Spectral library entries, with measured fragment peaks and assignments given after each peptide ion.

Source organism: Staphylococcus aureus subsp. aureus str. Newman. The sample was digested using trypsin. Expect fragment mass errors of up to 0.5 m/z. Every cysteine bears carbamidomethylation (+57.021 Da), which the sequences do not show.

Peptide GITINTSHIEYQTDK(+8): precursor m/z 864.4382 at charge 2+
270.15 6 y2
367.31 9 b4-H2O
371.16 19 y3
481.19 10 y4-H2O or b5-H2O
482.33 8
499.31 13 y4 or b5
565.59 7
582.29 7 b6-H2O
600.34 6 b6
644.56 8
662.35 58 y5
663.54 27 y5 isotope
669.38 11 b7-H2O
672.16 37 y11++
711.32 9
720.19 14
728.82 54 y12++
770.56 31 y13-H2O++
779.25 100 y13++
779.90 17
790.55 19
791.40 66 y6
824.45 21 b8
833.29 13
846.38 79
847.16 52
855.34 28 p-H2O++
904.47 40 y7
905.54 13 y7 isotope
919.56 8 b9-H2O
920.53 9 b9-NH3
934.62 7
937.54 36 b9
938.66 9 b9 isotope
1023.55 6 y8-H2O
1041.58 62 y8
1042.58 11 y8 isotope
1048.67 8 b10-H2O
1049.67 11
1059.71 7
1066.55 57 b10
1067.67 11 b10 isotope
1128.58 66 y9
1129.61 17 y9 isotope
1189.69 8
1211.69 9 b11-H2O or y10-H2O
1212.61 7
1228.62 10
1229.60 75 y10
1230.70 22 y10 isotope
1250.64 7
1325.66 15 y11-H2O
1326.63 11
1342.79 7
1343.67 79 y11
1344.59 20 y11 isotope
1357.70 38 b12
1379.74 9
1456.75 10 y12
1458.85 7 b13
1478.81 12
1557.80 9 y13
1573.77 23 b14
1574.84 9 b14 isotope
Confidence: very strong, 99%